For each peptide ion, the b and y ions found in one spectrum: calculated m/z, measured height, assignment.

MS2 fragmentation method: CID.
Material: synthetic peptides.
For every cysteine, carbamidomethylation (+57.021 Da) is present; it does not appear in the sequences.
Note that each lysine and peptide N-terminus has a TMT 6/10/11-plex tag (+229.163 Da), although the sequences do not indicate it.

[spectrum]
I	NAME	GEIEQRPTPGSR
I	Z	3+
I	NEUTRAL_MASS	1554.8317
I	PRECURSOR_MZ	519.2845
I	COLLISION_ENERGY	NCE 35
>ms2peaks
[175.12, 30] = y1+
[416.23, 180] = b2+
[449.75, 1000] = y8++
[471.76, 160] = b6++
[514.27, 20] = y9++
[529.32, 70] = b3+
[570.81, 200] = b8++
[614.33, 240] = y6+
[647.85, 50] = b10++
[658.36, 520] = b4+
[691.37, 140] = b11++
[786.42, 30] = b5+

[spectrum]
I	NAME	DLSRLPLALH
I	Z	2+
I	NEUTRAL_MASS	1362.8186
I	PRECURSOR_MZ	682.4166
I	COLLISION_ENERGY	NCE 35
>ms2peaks
[269.16, 87] = y2+
[345.20, 261] = b1+
[458.28, 87] = b2+
[512.82, 130] = b7++
[545.31, 43] = b3+
[548.34, 652] = b8++
[550.33, 130] = y5+
[604.88, 1000] = b9++
[663.42, 348] = y6+
[701.41, 130] = b4+
[814.50, 174] = b5+
[819.52, 87] = y7+
[906.55, 130] = y8+
[1019.64, 217] = y9+
[1024.64, 87] = b7+
[1095.67, 217] = b8+
[1208.76, 696] = b9+

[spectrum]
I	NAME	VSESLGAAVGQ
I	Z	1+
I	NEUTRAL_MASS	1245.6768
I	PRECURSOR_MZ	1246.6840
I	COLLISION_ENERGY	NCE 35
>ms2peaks
[416.27, 20] = b2+
[545.31, 110] = b3+
[632.35, 140] = b4+
[745.43, 200] = b5+
[802.45, 270] = b6+
[873.49, 560] = b7+
[944.53, 900] = b8+
[1043.59, 1000] = b9+
[1100.61, 350] = b10+

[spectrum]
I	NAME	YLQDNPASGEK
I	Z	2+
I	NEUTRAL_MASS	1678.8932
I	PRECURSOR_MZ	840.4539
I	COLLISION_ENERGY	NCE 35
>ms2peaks
[376.28, 140] = y1+
[393.23, 180] = b1+
[505.32, 30] = y2+
[506.32, 150] = b2+
[562.34, 130] = y3+
[634.38, 130] = b3+
[649.37, 160] = y4+
[720.41, 70] = y5+
[749.40, 1000] = b4+
[817.46, 390] = y6+
[863.45, 260] = b5+
[931.50, 740] = y7+
[960.50, 30] = b6+
[1031.54, 70] = b7+
[1046.53, 140] = y8+
[1118.57, 50] = b8+
[1174.59, 110] = y9+
[1175.59, 80] = b9+
[1287.67, 150] = y10+
[1304.63, 100] = b10+

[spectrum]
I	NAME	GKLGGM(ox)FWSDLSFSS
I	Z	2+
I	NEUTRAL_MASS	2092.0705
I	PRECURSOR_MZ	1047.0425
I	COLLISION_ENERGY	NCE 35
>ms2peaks
[644.45, 167] = b2+
[676.38, 111] = b8++
[757.53, 111] = b3+
[777.41, 1000] = b10++
[814.56, 56] = b4+
[833.96, 333] = b11++
[877.47, 389] = b12++
[903.95, 111] = y14++
[928.40, 111] = y8+
[951.01, 444] = b13++
[994.52, 611] = b14++
[1018.61, 167] = b6+
[1165.68, 111] = b7+
[1351.76, 111] = b8+

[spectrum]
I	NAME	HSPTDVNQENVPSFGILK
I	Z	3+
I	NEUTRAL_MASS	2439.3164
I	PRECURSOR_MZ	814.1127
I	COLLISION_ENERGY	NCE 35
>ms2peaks
[376.28, 80] = y1+
[454.26, 20] = b2+
[489.36, 130] = y2+
[490.75, 40] = b7++
[495.81, 220] = y7++
[545.35, 20] = y8++
[554.78, 50] = b8++
[602.44, 30] = y3+
[619.30, 70] = b9++
[652.36, 10] = b4+
[659.47, 150] = y4+
[676.33, 450] = b10++
[725.86, 1000] = b11++
[730.92, 10] = y11++
[767.39, 50] = b5+
[774.39, 30] = b12++
[787.94, 10] = y12++
[806.53, 20] = y5+
[866.46, 50] = b6+
[891.44, 50] = b14++
[893.57, 30] = y6+
[894.99, 20] = y14++
[919.95, 50] = b15++
[976.49, 160] = b16++
[980.50, 30] = b7+
[990.62, 900] = y7+
[1033.03, 120] = b17++
[1089.69, 30] = y8+
[1108.56, 20] = b8+
[1203.73, 30] = y9+
[1237.60, 10] = b9+
[1450.71, 110] = b11+